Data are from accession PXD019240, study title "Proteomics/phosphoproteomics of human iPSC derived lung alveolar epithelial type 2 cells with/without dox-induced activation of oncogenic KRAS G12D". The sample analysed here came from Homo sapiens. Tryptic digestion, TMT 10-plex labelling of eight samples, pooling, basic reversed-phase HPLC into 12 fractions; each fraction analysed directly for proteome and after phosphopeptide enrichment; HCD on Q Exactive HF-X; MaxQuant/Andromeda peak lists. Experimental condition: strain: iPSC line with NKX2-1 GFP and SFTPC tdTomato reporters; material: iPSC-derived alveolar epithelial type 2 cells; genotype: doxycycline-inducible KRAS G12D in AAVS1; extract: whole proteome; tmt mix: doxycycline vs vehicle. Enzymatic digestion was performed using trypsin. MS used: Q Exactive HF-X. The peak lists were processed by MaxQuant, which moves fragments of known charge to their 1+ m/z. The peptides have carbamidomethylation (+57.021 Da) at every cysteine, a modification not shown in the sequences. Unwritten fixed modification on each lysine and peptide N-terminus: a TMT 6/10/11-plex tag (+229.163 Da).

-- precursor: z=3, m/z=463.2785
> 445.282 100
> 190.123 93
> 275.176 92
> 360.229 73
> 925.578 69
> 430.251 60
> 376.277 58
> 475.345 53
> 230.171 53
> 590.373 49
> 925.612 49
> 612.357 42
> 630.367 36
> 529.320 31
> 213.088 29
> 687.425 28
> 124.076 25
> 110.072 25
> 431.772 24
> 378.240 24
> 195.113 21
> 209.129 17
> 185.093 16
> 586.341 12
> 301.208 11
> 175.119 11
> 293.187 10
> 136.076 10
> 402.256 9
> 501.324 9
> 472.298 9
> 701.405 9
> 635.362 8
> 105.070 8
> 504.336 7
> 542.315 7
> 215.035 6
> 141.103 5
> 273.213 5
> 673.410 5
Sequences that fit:
  AEVTAPDVK, 99%
Modifications: only the fixed ones; Formula: C56[13C]8H108N12[15N]2O19; Mass error: +0.9 ppm; Intensity explained: 38%; From protein: Protein AHNAK2 (AHNAK2, Q8IVF2); Measured neutral mass: 1386.814 Da; Residues the ladder does not order: none
What each peak is:
> 445.282 100 n/a
> 190.123 93 n/a
> 275.176 92 n/a
> 360.229 73 n/a
> 925.578 69 n/a
> 430.251 60 b2
> 376.277 58 y1
> 475.345 53 y2
> 230.171 53 cleaved tag
> 590.373 49 y3
> 925.612 49 n/a
> 612.357 42 b4-H2O
> 630.367 36 b4
> 529.320 31 b3
> 213.088 29 n/a
> 687.425 28 y4
> 124.076 25 n/a
> 110.072 25 n/a
> 431.772 24 n/a
> 378.240 24 n/a
> 195.113 21 n/a
> 209.129 17 n/a
> 185.093 16 n/a
> 586.341 12 n/a
> 301.208 11 b1
> 175.119 11 n/a
> 293.187 10 n/a
> 136.076 10 n/a
> 402.256 9 a2
> 501.324 9 a3
> 472.298 9 n/a
> 701.405 9 b5
> 635.362 8 n/a
> 105.070 8 n/a
> 504.336 7 n/a
> 542.315 7 n/a
> 215.035 6 n/a
> 141.103 5 n/a
> 273.213 5 a1
> 673.410 5 a5